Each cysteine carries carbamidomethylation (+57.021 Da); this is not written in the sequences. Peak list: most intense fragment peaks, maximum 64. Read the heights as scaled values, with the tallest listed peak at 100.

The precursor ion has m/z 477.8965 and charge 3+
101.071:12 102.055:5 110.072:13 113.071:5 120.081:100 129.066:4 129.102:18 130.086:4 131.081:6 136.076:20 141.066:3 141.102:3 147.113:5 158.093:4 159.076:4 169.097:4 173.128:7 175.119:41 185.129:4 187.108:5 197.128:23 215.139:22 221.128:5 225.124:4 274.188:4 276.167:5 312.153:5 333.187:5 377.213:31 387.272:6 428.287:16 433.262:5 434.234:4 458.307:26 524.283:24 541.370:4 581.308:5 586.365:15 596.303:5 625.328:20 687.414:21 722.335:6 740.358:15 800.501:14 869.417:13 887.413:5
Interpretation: ELSSQFDTFTTR (confidence 99%)
Modifications: none | Intensity explained: 52% | From protein: Aminoacyltransferase FemA (IGS65_004445, A0AAX1K4X7) | Location: 279-290 | Taxon: Streptococcus mutans | Residues whose order the peaks leave open: E1-F6
Explained peaks:
- 175.119: y1
- 276.167: y2
- 377.213: y3
- 524.283: y4
- 625.328: y5
- 740.358: y6
- 158.093: y1-NH3
- 869.417: y7-H2O
- 225.124: b2-H2O
- 312.153: b3-H2O
- 102.055: a1
- 215.139: a2
- 101.071: immonium Q
- 120.081: immonium F

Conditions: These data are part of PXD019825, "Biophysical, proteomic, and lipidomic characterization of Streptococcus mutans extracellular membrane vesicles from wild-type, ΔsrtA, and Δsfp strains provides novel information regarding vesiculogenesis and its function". Taxon: Streptococcus mutans serotype C. Experimental condition: material: cytoplasmic membrane; medium: Terleckyj defined medium; genotype: srtA deletion. The protease used was trypsin. Acquisition was done on Q Exactive HF.